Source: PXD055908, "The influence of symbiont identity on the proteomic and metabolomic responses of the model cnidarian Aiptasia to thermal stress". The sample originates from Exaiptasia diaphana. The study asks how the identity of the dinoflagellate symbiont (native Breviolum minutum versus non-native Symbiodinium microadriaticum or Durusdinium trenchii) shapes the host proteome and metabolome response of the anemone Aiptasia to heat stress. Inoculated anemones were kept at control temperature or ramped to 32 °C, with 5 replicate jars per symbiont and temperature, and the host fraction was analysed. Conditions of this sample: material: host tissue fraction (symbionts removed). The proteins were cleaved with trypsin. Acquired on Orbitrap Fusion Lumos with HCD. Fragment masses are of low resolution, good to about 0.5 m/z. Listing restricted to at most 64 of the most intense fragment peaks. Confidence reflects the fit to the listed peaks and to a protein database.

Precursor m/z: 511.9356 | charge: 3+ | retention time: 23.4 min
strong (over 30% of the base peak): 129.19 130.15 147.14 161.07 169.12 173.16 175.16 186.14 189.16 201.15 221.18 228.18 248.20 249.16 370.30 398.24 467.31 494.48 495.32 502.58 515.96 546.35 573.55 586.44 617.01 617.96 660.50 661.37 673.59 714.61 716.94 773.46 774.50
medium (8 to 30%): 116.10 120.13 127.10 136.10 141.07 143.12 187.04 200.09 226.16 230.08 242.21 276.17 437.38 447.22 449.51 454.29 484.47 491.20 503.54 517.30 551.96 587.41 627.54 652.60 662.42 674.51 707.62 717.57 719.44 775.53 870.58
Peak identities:
* 147.14 = y_1
* 248.20 = y_2
* 586.44 = y_5
* 714.61 = y_6
* 870.58 = y_8
* 515.96 = y_9²⁺
* 573.55 = y_10²⁺
* 617.01 = y_11²⁺
* 673.59 = y_12²⁺
* 449.51 = y_12³⁺
* 716.94 = y_13²⁺
* 189.16 = b_2
* 129.19 = y_1-H2O
* 161.07 = a_2
Match: TSLSDC(cam)GVKPQITK
Certainty: 99%
PTMs: carbamidomethylation on C6 | Elemental formula: C64H112N18O23S | Calculated mass: 1532.7868 Da | Explained intensity: 32% | Bond coverage: 10 of 13 | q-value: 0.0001 | Protein match: Sushi, von Willebrand factor type A, EGF and pentraxin domain-containing protein 1-like (A0A913XCR5) | Neutral mass: 1532.785 Da | Order not fixed by the main ion series: G7-V8, P10-I12